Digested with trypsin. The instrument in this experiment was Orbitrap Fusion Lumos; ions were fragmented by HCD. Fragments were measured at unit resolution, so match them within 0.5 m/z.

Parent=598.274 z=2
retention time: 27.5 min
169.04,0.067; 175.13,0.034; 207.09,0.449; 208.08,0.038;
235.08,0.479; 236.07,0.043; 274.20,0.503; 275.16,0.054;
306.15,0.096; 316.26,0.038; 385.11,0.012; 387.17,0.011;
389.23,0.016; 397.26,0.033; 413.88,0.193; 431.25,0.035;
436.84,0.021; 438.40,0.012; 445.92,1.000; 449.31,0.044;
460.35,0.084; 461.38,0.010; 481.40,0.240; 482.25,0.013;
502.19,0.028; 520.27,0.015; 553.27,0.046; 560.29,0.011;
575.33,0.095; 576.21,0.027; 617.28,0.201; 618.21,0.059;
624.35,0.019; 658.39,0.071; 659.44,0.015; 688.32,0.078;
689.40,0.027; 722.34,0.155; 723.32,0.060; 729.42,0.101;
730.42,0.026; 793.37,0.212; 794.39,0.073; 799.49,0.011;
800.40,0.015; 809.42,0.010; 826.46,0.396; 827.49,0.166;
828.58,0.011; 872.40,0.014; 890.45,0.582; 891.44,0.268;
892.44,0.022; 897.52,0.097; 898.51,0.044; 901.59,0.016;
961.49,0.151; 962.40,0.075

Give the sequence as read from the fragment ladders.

The precursor is at m/z 598.274, its charge is 2+, and its neutral mass is 1194.533 Da.

With water plus a proton (19.018) as the starting point, the y ladder from the C-terminus reads:
y1 175.13: +156.11 = R
y2 274.20: +99.07 = V
y3 389.23: +115.03 = D
y4 460.35: +71.12 = A
y5 575.33: +114.98 = D
y6 722.34: +147.01 = maybe F, or M(+15.99)
y7 793.37: +71.03 = A
y8 890.45: +97.08 = P
y9 961.49: +71.04 = A
Subtract the last y ion from the whole peptide (MH+): 234.05 = a stretch that the mass alone does not identify

Reading from the N-terminal end, the b series starts at a proton (1.007):
b? 235.08: +234.07 = a stretch that the mass alone does not identify
b? 306.15: +71.07 = A

Sequence with mass gaps: [gap 234.07]APA[gap 147.01]DADVR.

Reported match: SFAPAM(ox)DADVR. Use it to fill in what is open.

234.07: SF, 234.100 by calculation
147.01: M(ox), 147.035 by calculation
The whole peptide comes to 1194.534 Da, against 1194.533 measured.

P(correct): 99%
Peaks accounted for:
175.13,y1
207.09,a2
235.08,b2
274.20,y2
306.15,b3
389.23,y3
397.26,y7^2
445.92,y8^2
460.35,y4
461.38,y4 M+1
481.40,y9^2
575.33,y5
576.21,y5 M+1
722.34,y6
723.32,y6 M+1
793.37,y7
794.39,y7 M+1
890.45,y8
891.44,y8 M+1
961.49,y9
962.40,y9 M+1